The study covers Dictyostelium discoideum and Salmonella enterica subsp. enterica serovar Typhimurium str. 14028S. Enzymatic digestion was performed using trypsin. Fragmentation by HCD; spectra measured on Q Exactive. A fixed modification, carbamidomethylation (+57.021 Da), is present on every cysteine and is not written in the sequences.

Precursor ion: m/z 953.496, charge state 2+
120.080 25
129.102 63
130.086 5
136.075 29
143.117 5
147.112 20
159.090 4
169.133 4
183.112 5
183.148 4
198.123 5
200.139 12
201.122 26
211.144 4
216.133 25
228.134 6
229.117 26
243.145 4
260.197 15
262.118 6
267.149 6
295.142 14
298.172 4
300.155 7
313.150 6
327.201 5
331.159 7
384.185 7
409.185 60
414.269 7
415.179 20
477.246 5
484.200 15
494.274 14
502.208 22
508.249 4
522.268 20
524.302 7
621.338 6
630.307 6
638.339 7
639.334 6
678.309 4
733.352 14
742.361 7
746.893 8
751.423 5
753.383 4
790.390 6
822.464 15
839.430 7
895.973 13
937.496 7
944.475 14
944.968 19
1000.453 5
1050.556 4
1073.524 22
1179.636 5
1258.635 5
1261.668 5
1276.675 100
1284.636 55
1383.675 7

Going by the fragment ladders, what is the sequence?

The precursor, m/z 953.496 with charge state 2+, has neutral mass 1904.977 Da.

With water plus a proton (19.018) as the starting point, the y ladder from the C-terminus reads:
y1 147.112: +128.094 = K
y2 260.197: +113.085 = L/I
y4 524.302: +264.105 = a gap consistent with T + Y
y5 638.339: +114.037 = N
y6 751.423: +113.084 = L/I
y7 822.464: +71.041 = A
y8 937.496: +115.032 = D
y10 1179.636: +242.140 = a gap consistent with E + L/I, or K + N
y11 1276.675: +97.039 = P
How far from the last y ion to MH+? 629.31 = an unread stretch

b ions in order from the N-terminus, measured from a proton (1.007):
b2 229.117: +228.110 = a gap consistent with D + L/I, or E + V, or M + P
b3 300.155: +71.038 = A
b4 415.179: +115.024 = D
b5 502.208: +87.029 = S
b6 630.307: +128.099 = K

Sequence with mass gaps: <228.110>ADSKP<242.140>DALN<264.105>LK. I and L are not distinguished.

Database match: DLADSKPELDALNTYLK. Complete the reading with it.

Gap 228.110 -> DL (228.111)
Gap 242.140 -> EL (242.127)
Gap 264.105 -> TY (264.111)
The whole peptide comes to 1904.973 Da, against 1904.977 measured.

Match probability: 0.99
Ions assigned: y11 (1276.675); y1-H2O (129.102); imm Y (136.075); a2 (201.122); b2 (229.117); internal SK (216.133); b5 (502.208); y1 (147.112); b4 (415.179); p-NH3++ (944.968); y7 (822.464); y2 (260.197); b5-H2O (484.200); b14-H2O++ (733.352); p-H2O++ (944.475); y16++ (895.973); internal LN-CO (200.139); y5 (638.339); y4 (524.302); y8 (937.496); y15++ (839.430); internal DSK (331.159); b14++ (742.361); b3 (300.155); internal DSK-H2O (313.150); b6 (630.307); internal LN (228.134); internal PELDAL (639.334); internal SK-H2O (198.123); y6 (751.423); y11-H2O (1258.635); y10 (1179.636); y1-NH3 (130.086); y9 (1050.556)